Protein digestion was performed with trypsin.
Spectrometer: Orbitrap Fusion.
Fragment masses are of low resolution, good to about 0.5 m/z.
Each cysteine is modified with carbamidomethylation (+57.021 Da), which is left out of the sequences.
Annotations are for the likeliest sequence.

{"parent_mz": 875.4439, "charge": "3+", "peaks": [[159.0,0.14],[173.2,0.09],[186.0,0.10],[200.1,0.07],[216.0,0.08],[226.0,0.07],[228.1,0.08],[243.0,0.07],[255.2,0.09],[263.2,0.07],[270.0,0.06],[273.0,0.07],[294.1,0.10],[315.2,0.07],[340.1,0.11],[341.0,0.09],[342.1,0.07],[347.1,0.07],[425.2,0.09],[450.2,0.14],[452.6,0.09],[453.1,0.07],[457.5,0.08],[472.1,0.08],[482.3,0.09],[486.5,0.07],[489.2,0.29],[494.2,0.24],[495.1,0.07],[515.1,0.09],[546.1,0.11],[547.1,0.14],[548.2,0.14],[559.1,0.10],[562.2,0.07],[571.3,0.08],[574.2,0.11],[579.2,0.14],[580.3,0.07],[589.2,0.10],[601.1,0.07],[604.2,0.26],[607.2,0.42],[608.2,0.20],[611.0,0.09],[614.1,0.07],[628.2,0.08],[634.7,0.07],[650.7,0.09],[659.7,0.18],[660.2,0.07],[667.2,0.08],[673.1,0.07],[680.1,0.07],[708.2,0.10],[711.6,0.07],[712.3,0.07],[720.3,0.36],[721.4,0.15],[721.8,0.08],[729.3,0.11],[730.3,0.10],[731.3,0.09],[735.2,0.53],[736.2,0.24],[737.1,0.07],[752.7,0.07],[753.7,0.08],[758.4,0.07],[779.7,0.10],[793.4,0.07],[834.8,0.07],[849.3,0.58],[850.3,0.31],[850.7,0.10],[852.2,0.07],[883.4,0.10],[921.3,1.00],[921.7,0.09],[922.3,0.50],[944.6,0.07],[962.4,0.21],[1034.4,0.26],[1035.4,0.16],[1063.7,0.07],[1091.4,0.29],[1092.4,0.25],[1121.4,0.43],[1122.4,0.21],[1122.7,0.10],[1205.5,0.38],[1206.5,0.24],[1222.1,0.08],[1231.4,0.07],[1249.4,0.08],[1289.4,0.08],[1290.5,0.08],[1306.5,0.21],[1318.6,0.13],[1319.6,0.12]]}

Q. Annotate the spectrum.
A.
| m/z | ion |
|---|---|
| 159.0 | immonium W |
| 243.0 | b2 |
| 340.1 | b3-NH3 |
| 425.2 | b7(2+) |
| 472.1 | y4-NH3 |
| 489.2 | y4 |
| 494.2 | b4 |
| 495.1 | b4 isotope |
| 589.2 | b5-H2O |
| 604.2 | y5 |
| 607.2 | b5 |
| 608.2 | b5 isotope |
| 659.7 | b11(2+) |
| 720.3 | b6 |
| 721.4 | b6 isotope |
| 735.2 | y6 |
| 736.2 | y6 isotope |
| 758.4 | y13-H2O(2+) |
| 849.3 | b7 |
| 850.3 | b7 isotope |
| 921.3 | y7 |
| 962.4 | b8 |
| 1034.4 | y8 |
| 1035.4 | y8 isotope |
| 1091.4 | b9 |
| 1092.4 | b9 isotope |
| 1121.4 | y9 |
| 1122.4 | y9 isotope |
| 1205.5 | b10 |
| 1206.5 | b10 isotope |
| 1231.4 | y10-H2O |
| 1249.4 | y10 |
| 1306.5 | y11 |
| 1318.6 | b11 |
| 1319.6 | b11 isotope |

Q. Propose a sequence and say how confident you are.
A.
  [Acetyl]-VTNHLLEIENLGQSIWMDNLSR: secure

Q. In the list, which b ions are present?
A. b2, b4, b5, b6, b7, b8, b9, b10 and b11.

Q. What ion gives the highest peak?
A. m/z: 921.3 | Ion: y7 | Description: the last 7 residues (WMDNLSR), charge 1+

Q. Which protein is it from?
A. Transaldolase (tal, Q118F4), residues 2 to 23.

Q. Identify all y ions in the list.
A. y4, y5, y6, y7, y8, y9, y10 and y11.